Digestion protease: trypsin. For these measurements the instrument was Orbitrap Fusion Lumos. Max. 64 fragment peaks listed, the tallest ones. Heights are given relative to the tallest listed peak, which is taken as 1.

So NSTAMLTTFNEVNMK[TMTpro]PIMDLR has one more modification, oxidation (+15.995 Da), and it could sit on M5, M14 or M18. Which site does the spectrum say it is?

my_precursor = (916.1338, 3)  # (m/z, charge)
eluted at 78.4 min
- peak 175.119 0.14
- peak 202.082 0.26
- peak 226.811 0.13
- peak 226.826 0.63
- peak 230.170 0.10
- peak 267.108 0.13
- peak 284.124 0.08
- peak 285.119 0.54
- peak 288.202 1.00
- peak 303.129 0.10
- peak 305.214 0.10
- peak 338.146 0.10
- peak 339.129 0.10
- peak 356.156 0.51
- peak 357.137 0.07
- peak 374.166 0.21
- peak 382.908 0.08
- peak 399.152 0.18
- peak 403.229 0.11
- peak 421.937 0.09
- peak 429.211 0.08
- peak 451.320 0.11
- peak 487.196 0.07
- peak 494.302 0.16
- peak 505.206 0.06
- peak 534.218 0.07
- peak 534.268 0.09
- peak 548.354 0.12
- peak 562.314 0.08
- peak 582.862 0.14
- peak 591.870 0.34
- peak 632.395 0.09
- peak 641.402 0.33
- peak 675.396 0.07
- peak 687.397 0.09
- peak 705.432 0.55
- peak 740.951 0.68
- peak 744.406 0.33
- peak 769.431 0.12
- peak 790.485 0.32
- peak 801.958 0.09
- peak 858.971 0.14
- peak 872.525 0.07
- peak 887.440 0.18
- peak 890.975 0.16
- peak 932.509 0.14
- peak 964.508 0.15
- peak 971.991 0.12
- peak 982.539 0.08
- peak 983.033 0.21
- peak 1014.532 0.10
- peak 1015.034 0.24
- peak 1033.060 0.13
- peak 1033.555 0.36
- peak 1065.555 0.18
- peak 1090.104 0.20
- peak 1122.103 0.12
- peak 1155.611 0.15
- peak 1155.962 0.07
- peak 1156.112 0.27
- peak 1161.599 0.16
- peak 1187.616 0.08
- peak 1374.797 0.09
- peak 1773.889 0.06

Looking at y4 at 534.268 and y6 at 744.406, the match is with M14, not with M18. Localization to M14 is in line with b5 at 505.206 and y14++ at 1014.532; localization to M5 is not. The site is M14, that is, NSTAMLTTFNEVNM[Oxidation]K[TMTpro]PIMDLR.

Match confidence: 99%
Interpreted peaks:
mz,ion
175.119,y1 +R
288.202,y2 +L
403.229,y3 +D
534.268,y4 +M
744.406,y6 +PI
1014.532,y14++
202.082,b2 +NS
303.129,b3 +T
374.166,b4 +A
505.206,b5 +M
285.119,b3-H2O
356.156,b4-H2O
357.137,b4-NH3
487.196,b5-H2O
790.485,int. M[Oxidation]K[TMTpro]PI
305.214,cleaved tag
1015.034,y14++ 13C